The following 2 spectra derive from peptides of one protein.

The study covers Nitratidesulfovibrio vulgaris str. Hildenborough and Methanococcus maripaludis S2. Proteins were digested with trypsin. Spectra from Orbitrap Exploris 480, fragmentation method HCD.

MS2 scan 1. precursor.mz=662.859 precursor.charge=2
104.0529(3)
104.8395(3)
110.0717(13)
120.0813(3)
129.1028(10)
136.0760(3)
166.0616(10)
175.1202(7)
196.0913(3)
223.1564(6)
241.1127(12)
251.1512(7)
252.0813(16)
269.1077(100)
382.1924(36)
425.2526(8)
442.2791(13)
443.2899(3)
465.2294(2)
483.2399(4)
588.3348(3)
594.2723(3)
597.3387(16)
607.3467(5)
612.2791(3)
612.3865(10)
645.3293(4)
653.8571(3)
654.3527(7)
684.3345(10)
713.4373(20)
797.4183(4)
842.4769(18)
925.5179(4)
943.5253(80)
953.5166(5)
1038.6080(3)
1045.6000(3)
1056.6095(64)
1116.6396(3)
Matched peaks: 175.1202: y1 | 442.2791: y4 | 612.3865: y6 | 713.4373: y7 | 842.4769: y8 | 943.5253: y9 | 1056.6095: y10 | 597.3387: y11 2+ | 269.1077: b2 | 382.1924: b3 | 483.2399: b4 | 612.2791: b5 | 425.2526: y4-NH3 | 925.5179: y9-H2O | 1038.6080: y10-H2O | 588.3348: y11-H2O 2+ | 465.2294: b4-H2O | 594.2723: b5-H2O | 241.1127: a2 | 653.8571: precursor-H2O 2+ | 223.1564: internal HI-CO | 251.1512: internal HI | 104.0529: Imm-M | 110.0717: Imm-H
Peptide call: MHITETGLPGLR (0.99)

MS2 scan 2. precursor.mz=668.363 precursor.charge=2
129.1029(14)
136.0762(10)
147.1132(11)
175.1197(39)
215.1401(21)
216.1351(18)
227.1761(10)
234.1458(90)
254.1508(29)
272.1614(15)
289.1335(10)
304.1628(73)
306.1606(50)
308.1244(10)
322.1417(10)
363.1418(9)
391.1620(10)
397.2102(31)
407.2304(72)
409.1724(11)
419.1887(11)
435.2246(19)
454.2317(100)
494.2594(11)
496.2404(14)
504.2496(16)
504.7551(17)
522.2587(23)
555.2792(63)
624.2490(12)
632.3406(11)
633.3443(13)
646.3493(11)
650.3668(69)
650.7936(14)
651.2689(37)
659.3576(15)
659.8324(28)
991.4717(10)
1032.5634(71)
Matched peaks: 175.1197: y1 | 304.1628: y2 | 419.1887: y3 | 504.7551: y8 2+ | 555.2792: y9 2+ | 227.1761: b2 | 1032.5634: b9 | 991.4717: y8-NH3 | 496.2404: y8-NH3 2+ | 659.3576: precursor-H2O 2+
Peptide call: LLTPQAHRDER (0.99)

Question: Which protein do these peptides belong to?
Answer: dTDP-4-dehydrorhamnose 3,5-epimerase (rfbC, Q72E80, Nitratidesulfovibrio vulgaris).

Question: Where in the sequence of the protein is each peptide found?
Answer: MHITETGLPGLR (1-12), LLTPQAHRDER (13-23).

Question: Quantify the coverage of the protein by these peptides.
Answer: 12% coverage, from 23 of 190 residues.